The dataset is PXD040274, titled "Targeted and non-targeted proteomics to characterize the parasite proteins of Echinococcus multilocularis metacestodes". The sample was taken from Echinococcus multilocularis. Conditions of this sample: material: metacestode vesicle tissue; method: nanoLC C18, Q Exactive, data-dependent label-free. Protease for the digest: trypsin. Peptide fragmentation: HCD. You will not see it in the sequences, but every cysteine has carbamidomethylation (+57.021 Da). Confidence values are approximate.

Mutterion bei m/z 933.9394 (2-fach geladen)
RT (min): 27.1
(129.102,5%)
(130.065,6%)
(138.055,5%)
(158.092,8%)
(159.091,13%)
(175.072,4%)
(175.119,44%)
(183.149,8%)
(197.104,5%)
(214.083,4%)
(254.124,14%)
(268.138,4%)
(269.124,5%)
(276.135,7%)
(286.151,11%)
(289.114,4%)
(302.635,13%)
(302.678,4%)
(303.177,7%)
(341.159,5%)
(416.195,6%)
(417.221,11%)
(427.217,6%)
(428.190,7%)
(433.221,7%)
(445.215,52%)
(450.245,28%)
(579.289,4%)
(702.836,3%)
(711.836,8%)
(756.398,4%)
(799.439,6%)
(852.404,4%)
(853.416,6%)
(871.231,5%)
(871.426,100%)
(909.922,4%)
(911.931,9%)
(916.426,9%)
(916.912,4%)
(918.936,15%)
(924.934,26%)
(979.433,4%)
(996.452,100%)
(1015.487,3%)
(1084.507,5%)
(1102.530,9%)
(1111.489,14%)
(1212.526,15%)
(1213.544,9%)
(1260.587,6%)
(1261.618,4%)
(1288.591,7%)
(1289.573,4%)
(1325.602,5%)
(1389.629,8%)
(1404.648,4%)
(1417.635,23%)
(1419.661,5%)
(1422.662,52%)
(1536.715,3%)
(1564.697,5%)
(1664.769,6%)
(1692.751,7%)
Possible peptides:
1. SSGGRPLTDGSSWEFQR (confident)
Modifications: none
Share of listed intensity explained: 78%
Cleavages seen: 12 of 16
Protein match: Major egg antigen p40 (EmuJ_000236400, A0A087W1D6)
Residues: 64-80
Order taken from the database: G10-S11, S12-W13
Peak annotations:
- y1-NH3, 158.092
- immonium W, 159.091
- b2, 175.072
- y1, 175.119
- b3-H2O, 214.083
- int. FQ, 276.135
- y2-NH3, 286.151
- b4, 289.114
- y2, 303.177
- a5, 417.221
- b9-H2O^2, 427.217
- b5-NH3, 428.190
- y3-NH3, 433.221
- b5, 445.215
- y3, 450.245
- y4, 579.289
- y12-H2O^2, 702.836
- y12^2, 711.836
- b8, 756.398
- y6, 852.404
- b9-H2O, 853.416
- b9, 871.426
- precursor-H2O^2, 924.934
- y8-NH3, 979.433
- y8, 996.452
- b11, 1015.487
- b12-H2O, 1084.507
- y9, 1111.489
- y10, 1212.526
- b13, 1288.591
- y11, 1325.602
- y12-H2O, 1404.648
- b14, 1417.635
- y12, 1422.662
- a15, 1536.715
- b15, 1564.697
- a16, 1664.769
- b16, 1692.751